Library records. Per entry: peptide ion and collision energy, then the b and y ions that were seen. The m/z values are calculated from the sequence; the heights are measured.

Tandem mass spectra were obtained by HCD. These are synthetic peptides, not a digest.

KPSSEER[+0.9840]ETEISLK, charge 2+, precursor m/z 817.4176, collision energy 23
> 147.113  220 <y1>
> 226.155  470 <b2>
> 260.197  140 <y2>
> 313.187  30 <b3>
> 347.229  420 <y3>
> 460.313  330 <y4>
> 529.262  120 <b5>
> 589.356  30 <y5>
> 658.304  120 <b6>
> 687.823  150 <b12++>
> 690.403  150 <y6>
> 744.365  50 <b13++>
> 753.370  999 <y13++>
> 819.446  230 <y7>
> 944.432  40 <b8>
> 976.531  40 <y8>
> 1105.573  40 <y9>
> 1174.522  180 <b10>
> 1287.606  180 <b11>
> 1408.680  290 <y12>
> 1487.722  60 <b13>

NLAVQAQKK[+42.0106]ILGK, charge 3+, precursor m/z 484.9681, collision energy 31
> 147.113  150 <y1>
> 204.134  380 <y2>
> 228.134  509 <b2>
> 299.171  310 <b3>
> 317.218  290 <y3>
> 430.302  130 <y4>
> 464.303  210 <y8++>
> 528.332  430 <y9++>
> 577.866  509 <y10++>
> 613.385  999 <y11++>
> 669.927  50 <y12++>
> 728.503  160 <y6>
> 856.561  150 <y7>
> 927.599  410 <y8>
> 1055.657  170 <y9>

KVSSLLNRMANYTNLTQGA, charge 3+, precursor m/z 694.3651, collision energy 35
> 147.076  611 <y2>
> 228.171  164 <b2>
> 275.135  328 <y3>
> 315.203  60 <b3>
> 376.183  104 <y4>
> 402.235  30 <b4>
> 449.777  15 <b8++>
> 489.267  30 <y5>
> 515.319  104 <b5>
> 550.816  134 <b10++>
> 607.837  596 <b11++>
> 628.403  30 <b6>
> 689.369  433 <b12++>
> 739.893  403 <b13++>
> 796.914  999 <b14++>
> 853.456  224 <b15++>
> 898.547  30 <b8>
> 903.980  89 <b16++>
> 1029.587  30 <b9>
> 1100.625  75 <b10>
> 1214.667  60 <b11>
> 1377.731  30 <b12>

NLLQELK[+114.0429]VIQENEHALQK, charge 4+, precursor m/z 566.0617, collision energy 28
> 147.113  130 <y1>
> 228.134  380 <b2>
> 341.218  140 <b3>
> 403.879  50 <y10+++>
> 459.293  80 <y4>
> 484.743  80 <y8++>
> 517.614  240 <y12+++>
> 548.773  290 <y9++>
> 555.309  70 <y13+++>
> 596.352  80 <y5>
> 598.320  140 <b5>
> 605.315  649 <y10++>
> 641.009  280 <y15+++>
> 654.849  709 <y11++>
> 678.704  999 <y16+++>
> 711.404  60 <b6>
> 716.399  140 <y17+++>
> 775.918  270 <y12++>
> 832.460  210 <y13++>
> 839.437  90 <y7>
> 896.981  440 <y14++>
> 961.010  70 <y15++>
> 968.480  130 <y8>
> 1096.538  90 <y9>

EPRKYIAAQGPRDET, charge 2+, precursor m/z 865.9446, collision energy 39
> 383.204  40 <b3>
> 617.289  60 <y5>
> 674.310  80 <y6>
> 674.846  10 <y12++>
> 684.381  30 <b12++>
> 741.894  110 <b13++>
> 752.897  70 <y13++>
> 787.446  20 <b6>
> 801.423  999 <y14++>
> 806.416  90 <b14++>
> 858.483  30 <b7>
> 873.406  70 <y8>
> 929.520  40 <b8>
> 944.443  200 <y9>
> 1057.527  180 <y10>
> 1114.600  30 <b10>
> 1220.591  180 <y11>
> 1348.686  150 <y12>

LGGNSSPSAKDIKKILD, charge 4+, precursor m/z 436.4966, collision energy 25
> 134.045  60 <y1>
> 171.113  70 <b2>
> 228.134  10 <b3>
> 247.129  40 <y2>
> 342.177  30 <b4>
> 365.247  450 <y6++>
> 409.915  280 <y11+++>
> 429.209  90 <b5>
> 438.926  10 <y12+++>
> 467.936  20 <y13+++>
> 486.808  10 <y8++>
> 488.308  30 <y4>
> 505.951  50 <y14+++>
> 507.746  70 <b11++>
> 522.327  40 <y9++>
> 524.958  70 <y15+++>
> 537.314  10 <b16+++>
> 543.965  350 <y16+++>
> 565.843  150 <y10++>
> 614.369  999 <y11++>
> 616.403  50 <y5>
> 657.885  100 <y12++>
> 701.401  120 <y13++>
> 729.487  10 <y6>
> 758.422  40 <y14++>
> 844.514  20 <y7>

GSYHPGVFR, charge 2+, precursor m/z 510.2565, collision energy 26
> 175.119  30 <y1>
> 322.187  10 <y2>
> 356.698  180 <y6++>
> 438.230  50 <y7++>
> 445.183  260 <b4>
> 478.277  40 <y4>
> 481.746  20 <y8++>
> 542.236  10 <b5>
> 575.330  999 <y5>
> 698.326  10 <b7>
> 712.389  110 <y6>
> 845.394  20 <b8>
> 875.452  20 <y7>

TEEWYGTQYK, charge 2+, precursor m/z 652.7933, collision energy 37
> 147.113  120 <y1>
> 231.098  999 <b2>
> 310.176  340 <y2>
> 360.140  310 <b3>
> 438.235  120 <y3>
> 539.282  150 <y4>
> 546.219  30 <b4>
> 596.304  500 <y5>
> 759.367  420 <y6>
> 945.446  140 <y7>
> 1074.489  90 <y8>

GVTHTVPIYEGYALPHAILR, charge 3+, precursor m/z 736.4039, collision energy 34
> 157.097  10 <b2>
> 175.119  100 <y1>
> 288.203  40 <y2>
> 305.195  170 <y5++>
> 346.690  60 <b7++>
> 353.722  290 <y6++>
> 395.204  60 <b4>
> 401.287  50 <y3>
> 410.264  30 <y7++>
> 445.782  20 <y8++>
> 472.324  150 <y4>
> 484.764  40 <b9++>
> 496.251  120 <b5>
> 527.314  10 <y9++>
> 549.285  60 <b10++>
> 555.825  20 <y10++>
> 577.796  70 <b11++>
> 595.320  240 <b6>
> 609.383  100 <y5>
> 620.346  10 <y11++>
> 659.327  10 <b12++>
> 692.373  20 <b7>
> 701.878  20 <y12++>
> 706.436  999 <y6>
> 805.457  160 <b8>
> 806.946  40 <y14++>
> 819.520  150 <y7>
> 890.557  190 <y8>
> 968.520  50 <b9>
> 1053.620  50 <y9>
> 1097.563  30 <b10>
> 1110.642  150 <y10>
> 1154.584  140 <b11>
> 1239.684  70 <y11>
> 1317.647  10 <b12>
> 1388.684  30 <b13>
> 1402.748  70 <y12>
> 1612.885  10 <y14>

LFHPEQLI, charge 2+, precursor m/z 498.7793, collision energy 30
> 132.102  649 <y1>
> 245.186  210 <y2>
> 261.160  10 <b2>
> 312.661  10 <b5++>
> 376.690  270 <b6++>
> 398.219  529 <b3>
> 433.232  20 <b7++>
> 599.340  20 <y5>
> 624.314  160 <b5>
> 752.373  999 <b6>
> 865.457  470 <b7>

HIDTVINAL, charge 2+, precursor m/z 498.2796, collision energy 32
> 132.102  300 <y1>
> 203.139  200 <y2>
> 251.150  20 <b2>
> 317.182  30 <y3>
> 340.192  20 <b6++>
> 366.177  30 <b3>
> 397.214  10 <b7++>
> 432.732  40 <b8++>
> 467.225  340 <b4>
> 566.293  999 <b5>
> 679.377  360 <b6>
> 793.420  260 <b7>
> 864.457  110 <b8>

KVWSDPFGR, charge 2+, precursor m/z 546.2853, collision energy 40
> 175.119  70 <y1>
> 228.171  40 <b2>
> 232.140  20 <y2>
> 379.209  10 <y3>
> 414.250  10 <b3>
> 459.229  100 <b8++>
> 476.262  999 <y4>
> 591.289  30 <y5>
> 616.309  10 <b5>
> 678.321  90 <y6>
> 864.400  290 <y7>
> 963.468  100 <y8>